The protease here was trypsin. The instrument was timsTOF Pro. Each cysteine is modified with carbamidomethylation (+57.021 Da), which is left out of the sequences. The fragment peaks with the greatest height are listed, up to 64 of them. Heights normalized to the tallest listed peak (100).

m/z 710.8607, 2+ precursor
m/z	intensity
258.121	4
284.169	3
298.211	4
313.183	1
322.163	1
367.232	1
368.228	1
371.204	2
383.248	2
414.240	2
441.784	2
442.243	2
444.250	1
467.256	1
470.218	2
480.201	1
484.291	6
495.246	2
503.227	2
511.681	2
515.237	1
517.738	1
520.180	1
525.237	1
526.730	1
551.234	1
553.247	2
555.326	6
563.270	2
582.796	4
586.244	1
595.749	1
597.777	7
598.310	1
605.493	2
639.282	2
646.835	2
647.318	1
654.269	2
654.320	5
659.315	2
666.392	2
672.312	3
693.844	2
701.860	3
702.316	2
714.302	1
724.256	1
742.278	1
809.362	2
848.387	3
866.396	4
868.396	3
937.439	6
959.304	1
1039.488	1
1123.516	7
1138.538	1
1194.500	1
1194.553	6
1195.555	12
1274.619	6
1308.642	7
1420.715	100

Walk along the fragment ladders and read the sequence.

With m/z 710.8607 and charge 2+, the precursor has a neutral mass of 1419.707 Da.

y ladder from the C-terminus, baseline water + proton = 19.018:
y2 284.169: +265.151 = a gap consistent with H + K
y3 383.248: +99.079 = V
y5 672.312: +289.064 = a gap consistent with C(+57.02) + E
y6 809.362: +137.050 = H
y7 866.396: +57.034 = G
y8 937.439: +71.043 = A
y9 1123.516: +186.077 = W
y10 1194.553: +71.037 = A
From the final y ion to the whole peptide (MH+): 226.16 = maybe L/I + L/I

b series | from N-terminus | start H+ (1.007):
b? 298.211: +297.204 = an open gap
b? 484.291: +186.080 = W
b? 555.326: +71.035 = A
b? 1274.619: +719.293 = an open gap
Spacing between the final b ion and MH+ minus water: 128.08 = K

Between the cleavages of b 1274.619 and y 284.169, by the precursor mass: 137.07 = H

So far the sequence reads {226.16}AWAGH{289.064}VHK, with masses in place of the unread parts.

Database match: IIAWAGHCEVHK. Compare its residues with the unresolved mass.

II weighs 226.168, for the gap of 226.16.
C[Carbamidomethyl]E weighs 289.073, for the gap of 289.064.
Peptide mass: 1419.708 Da (calculated).

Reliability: high
Peak assignments: {"1420.72": "prec", "597.78": "y10^2+", "1123.52": "y9", "555.33": "b5", "1274.62": "b11", "484.29": "b4", "1194.55": "y10", "937.44": "y8", "654.32": "y11^2+", "866.40": "y7", "298.21": "b3", "284.17": "y2", "848.39": "y7-18", "672.31": "y5", "701.86": "prec-18^2+", "383.25": "y3", "553.25": "y9-18^2+", "809.36": "y6", "442.24": "internal IAWA"}